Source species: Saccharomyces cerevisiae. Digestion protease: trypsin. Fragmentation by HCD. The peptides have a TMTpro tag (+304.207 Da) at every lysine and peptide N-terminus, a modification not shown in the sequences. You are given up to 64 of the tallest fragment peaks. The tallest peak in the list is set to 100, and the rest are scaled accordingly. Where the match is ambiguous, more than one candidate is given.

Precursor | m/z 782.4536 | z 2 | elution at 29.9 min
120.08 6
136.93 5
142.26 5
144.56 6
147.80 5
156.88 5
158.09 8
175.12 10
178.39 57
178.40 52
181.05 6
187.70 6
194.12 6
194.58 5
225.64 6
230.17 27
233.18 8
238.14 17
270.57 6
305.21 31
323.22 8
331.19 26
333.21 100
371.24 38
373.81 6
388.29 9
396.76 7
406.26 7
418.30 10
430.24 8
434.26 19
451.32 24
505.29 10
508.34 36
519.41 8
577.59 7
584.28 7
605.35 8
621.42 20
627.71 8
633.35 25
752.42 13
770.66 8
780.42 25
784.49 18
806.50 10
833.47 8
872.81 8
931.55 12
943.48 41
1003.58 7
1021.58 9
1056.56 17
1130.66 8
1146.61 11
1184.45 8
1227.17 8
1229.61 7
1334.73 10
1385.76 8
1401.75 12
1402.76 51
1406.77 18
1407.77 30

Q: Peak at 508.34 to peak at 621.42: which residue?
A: With a residue mass of 113.08, leucine or isoleucine (L/I) matches the gap of 113.08.

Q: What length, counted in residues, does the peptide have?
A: It contains 8 residues.

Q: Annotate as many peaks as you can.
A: 120.08: immonium F | 305.21: whole tag | 406.26: a1 | 434.26: b1 | 451.32: y1 | 505.29: b2 | 508.34: y2 | 605.35: a3 | 621.42: y3 | 633.35: b3 | 752.42: a4 | 780.42: b4 | 784.49: y4 | 931.55: y5 | 943.48: b5 | 1056.56: b6 | 1130.66: y7

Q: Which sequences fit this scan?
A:
  EAQFYLGK 0.99

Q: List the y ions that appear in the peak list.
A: y1, y2, y3, y4, y5 and y7.

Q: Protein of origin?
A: Large ribosomal subunit protein eL33B (RPL33B, P41056), residues 40 to 47.